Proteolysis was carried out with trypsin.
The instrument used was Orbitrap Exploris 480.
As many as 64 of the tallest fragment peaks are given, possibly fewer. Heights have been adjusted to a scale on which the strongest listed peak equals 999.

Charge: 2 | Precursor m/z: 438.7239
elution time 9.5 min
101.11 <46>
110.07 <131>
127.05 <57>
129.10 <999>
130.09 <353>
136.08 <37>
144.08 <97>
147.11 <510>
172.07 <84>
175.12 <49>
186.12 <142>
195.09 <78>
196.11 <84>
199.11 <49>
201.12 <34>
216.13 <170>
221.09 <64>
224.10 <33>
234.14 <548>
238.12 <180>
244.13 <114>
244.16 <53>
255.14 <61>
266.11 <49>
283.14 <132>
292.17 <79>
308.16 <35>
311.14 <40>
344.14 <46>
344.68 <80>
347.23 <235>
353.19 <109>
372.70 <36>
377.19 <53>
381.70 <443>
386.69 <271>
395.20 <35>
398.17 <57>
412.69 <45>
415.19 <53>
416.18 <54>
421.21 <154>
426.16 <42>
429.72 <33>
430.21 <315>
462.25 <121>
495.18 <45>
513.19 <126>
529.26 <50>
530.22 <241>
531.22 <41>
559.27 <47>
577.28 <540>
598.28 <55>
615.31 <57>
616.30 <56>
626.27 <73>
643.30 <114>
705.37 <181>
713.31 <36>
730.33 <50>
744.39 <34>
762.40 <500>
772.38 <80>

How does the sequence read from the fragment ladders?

The neutral mass calculated from the precursor m/z 438.7239 and charge 2+ is 875.433 Da.

y ladder from the C-terminus, baseline water + proton = 19.018:
y1 147.11: +128.09 = K
y2 234.14: +87.03 = S
y3 347.23: +113.09 = L/I
y4 462.25: +115.02 = D
y5 577.28: +115.03 = D
y6 705.37: +128.09 = K
y7 762.40: +57.03 = G
Final y -> MH+: 114.04 = N

The b ions, taken from the N-terminus, build up from a proton (1.007):
b2 172.07: +171.06 = a gap consistent with G + N
b4 415.19: +243.12 = a gap consistent with D + K, or G + W, or R + S
b5 530.22: +115.03 = D
b6 643.30: +113.08 = L/I
b7 730.33: +87.03 = S
Between the last b ion and the whole peptide (MH+ - H2O): 128.10 = K

The matched peptide is NGKDDISK, calculated mass 875.435 Da. These steps cannot tell L from I.

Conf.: 99%
Annotated peaks:
101.11  imm. K
129.10  y1-H2O
130.09  y1-NH3
144.08  a2
147.11  y1
172.07  b2
186.12  internal GK
201.12  internal IS
216.13  y2-H2O
234.14  y2
244.13  internal KD
283.14  b3-NH3
344.14  internal DDI
344.68  y6-NH3++
347.23  y3
353.19  y6++
372.70  y7-H2O++
381.70  y7++
398.17  b4-NH3
415.19  b4
416.18  internal GKDD
429.72  p-H2O++
430.21  p-NH3++
462.25  y4
513.19  b5-NH3
530.22  b5
559.27  y5-H2O
577.28  y5
615.31  a6
626.27  b6-NH3
643.30  b6
705.37  y6
713.31  b7-NH3
730.33  b7
744.39  y7-H2O
762.40  y7